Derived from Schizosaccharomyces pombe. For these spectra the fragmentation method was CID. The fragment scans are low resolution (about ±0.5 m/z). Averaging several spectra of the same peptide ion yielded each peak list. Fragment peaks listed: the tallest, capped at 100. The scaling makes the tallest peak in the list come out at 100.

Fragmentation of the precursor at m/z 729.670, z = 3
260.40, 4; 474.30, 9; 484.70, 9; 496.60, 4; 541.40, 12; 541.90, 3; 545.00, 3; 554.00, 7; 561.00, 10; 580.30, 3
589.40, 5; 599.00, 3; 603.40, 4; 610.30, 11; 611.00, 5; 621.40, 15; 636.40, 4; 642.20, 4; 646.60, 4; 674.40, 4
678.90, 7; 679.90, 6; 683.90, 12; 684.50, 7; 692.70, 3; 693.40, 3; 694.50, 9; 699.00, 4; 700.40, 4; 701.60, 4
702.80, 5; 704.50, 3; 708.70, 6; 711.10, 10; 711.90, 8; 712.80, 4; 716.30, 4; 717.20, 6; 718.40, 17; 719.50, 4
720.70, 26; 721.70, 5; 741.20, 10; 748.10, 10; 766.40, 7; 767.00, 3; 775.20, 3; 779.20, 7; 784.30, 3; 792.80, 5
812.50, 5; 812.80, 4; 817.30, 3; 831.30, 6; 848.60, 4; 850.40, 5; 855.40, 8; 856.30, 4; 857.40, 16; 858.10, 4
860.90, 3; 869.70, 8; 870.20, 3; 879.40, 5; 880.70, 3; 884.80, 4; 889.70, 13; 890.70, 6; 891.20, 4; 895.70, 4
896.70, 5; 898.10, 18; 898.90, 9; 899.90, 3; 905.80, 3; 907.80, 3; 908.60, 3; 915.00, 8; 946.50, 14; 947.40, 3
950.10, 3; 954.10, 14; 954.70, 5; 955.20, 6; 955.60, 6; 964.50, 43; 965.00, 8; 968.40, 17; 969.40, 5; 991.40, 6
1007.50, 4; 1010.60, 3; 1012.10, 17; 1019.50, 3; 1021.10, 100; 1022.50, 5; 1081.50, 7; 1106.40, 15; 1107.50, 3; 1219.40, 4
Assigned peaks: 474.30 y4 | 603.40 y5 +E | 718.40 y6 +D | 946.50 y8 +DI | 1106.40 y9 +C(cam) | 610.30 y10++ +L | 767.00 y13++ +EAI | 784.30 b6 | 855.40 b7 +A | 968.40 b8 +I | 484.70 b8++ | 1081.50 b9 +L | 541.40 b9++ | 621.40 b10++ +C(cam) | 792.80 b13++ +DID | 857.40 b14++ +E | 964.50 b16++ +DV | 1021.10 b17++ +I | 700.40 y6-H2O | 1012.10 b17-H2O++ | 719.50 y6 M+1 | 856.30 b7 M+1 | 947.40 y8 M+1 | 969.40 b8 M+1 | 1107.50 y9 M+1
Match: HEC(cam)VEEAILC(cam)DIDEDVIK
Match confidence: 0.99
Alternatives: none
Mods: carbamidomethylation on C3 and carbamidomethylation on C10
Monoisotopic mass: 2185.9871 Da
Bond coverage: 11 of 17
Protein match: Spermidine synthase (SPBC12C2.07c, Q09741)
Location: 109-126
Taxon: Schizosaccharomyces pombe
Residues whose order the peaks leave open: H1-E5, D11-I12, D15-V16